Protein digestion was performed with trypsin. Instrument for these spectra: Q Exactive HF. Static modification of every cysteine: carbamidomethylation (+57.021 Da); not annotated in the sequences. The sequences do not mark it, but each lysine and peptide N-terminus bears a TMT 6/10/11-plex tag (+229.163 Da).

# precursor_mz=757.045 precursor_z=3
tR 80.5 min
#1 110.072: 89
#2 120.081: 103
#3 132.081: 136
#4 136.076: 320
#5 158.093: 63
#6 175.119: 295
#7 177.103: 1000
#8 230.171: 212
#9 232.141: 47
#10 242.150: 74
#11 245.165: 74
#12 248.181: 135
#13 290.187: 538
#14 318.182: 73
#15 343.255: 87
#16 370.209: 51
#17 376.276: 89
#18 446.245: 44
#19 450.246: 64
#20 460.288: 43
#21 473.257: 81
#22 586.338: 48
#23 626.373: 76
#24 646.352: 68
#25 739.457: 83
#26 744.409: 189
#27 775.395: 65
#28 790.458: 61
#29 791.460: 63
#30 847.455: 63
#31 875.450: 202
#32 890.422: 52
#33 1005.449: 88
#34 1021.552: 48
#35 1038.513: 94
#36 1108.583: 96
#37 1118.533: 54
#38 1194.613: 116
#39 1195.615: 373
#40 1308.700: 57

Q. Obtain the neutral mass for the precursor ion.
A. Using (m/z − 1.00728) × 3, the mass is 2268.113 Da.

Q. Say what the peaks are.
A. {"136.076": "imm(Y)", "158.093": "y1-NH3", "175.119": "y1", "230.171": "tag ion", "460.288": "y4", "473.257": "b2", "586.338": "b3", "646.352": "y6", "744.409": "b5", "775.395": "y7", "847.455": "a6", "875.450": "b6", "890.422": "y8", "1005.449": "y9", "1038.513": "b7", "1118.533": "y10"}

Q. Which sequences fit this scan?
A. QDITGMYLLDDEGELATR (99%)

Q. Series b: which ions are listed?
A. b2, b3, b5, b6 and b7.

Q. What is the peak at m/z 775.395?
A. The signal at m/z 775.395 is annotated y7: the last 7 residues (EGELATR), charge 1+.

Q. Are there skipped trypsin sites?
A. It has none.

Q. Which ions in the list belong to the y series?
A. y1, y4, y6, y7, y8, y9 and y10.